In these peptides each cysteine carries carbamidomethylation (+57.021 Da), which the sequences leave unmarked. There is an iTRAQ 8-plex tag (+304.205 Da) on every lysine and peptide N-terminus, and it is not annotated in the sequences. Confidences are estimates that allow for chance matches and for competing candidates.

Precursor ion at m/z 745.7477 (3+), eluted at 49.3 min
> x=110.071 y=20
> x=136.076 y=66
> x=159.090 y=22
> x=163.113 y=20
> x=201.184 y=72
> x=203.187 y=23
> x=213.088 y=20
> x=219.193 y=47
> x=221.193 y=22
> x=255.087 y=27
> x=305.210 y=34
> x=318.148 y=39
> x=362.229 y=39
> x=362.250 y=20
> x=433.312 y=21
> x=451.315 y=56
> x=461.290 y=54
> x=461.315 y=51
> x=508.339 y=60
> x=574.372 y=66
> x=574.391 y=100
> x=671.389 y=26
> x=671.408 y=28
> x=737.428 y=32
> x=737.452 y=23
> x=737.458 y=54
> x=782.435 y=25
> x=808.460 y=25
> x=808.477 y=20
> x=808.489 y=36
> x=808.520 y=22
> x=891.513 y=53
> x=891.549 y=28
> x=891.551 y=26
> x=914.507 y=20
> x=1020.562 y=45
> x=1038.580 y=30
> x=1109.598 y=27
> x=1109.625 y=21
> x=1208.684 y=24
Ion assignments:
mz,ion
136.076,Y immonium
362.229,b1
433.312,a2
451.315,y1
508.339,y2
574.391,b3
671.408,y3
737.452,b4
782.435,y4-H2O
808.489,b5
891.513,b6-H2O
1020.562,b7-H2O
1038.580,b7
1109.625,b8
1208.684,b9
Ranked matches:
  GVLYATEAVLNEYGK (0.99)
PTMs: only the fixed ones; Chemical formula: C88[13C]14H163N23[15N]2O30; Monoisotopic mass: 2234.2408 Da; Bonds covered: 10 of 14; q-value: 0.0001; Observed mass: 2234.221 Da; Residues whose order the peaks leave open: V2-L3, T6-E7, L10-E12

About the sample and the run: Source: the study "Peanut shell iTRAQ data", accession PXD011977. Species sampled: Arachis hypogaea. Digestion enzyme: trypsin. Instrument for these spectra: TripleTOF 5600.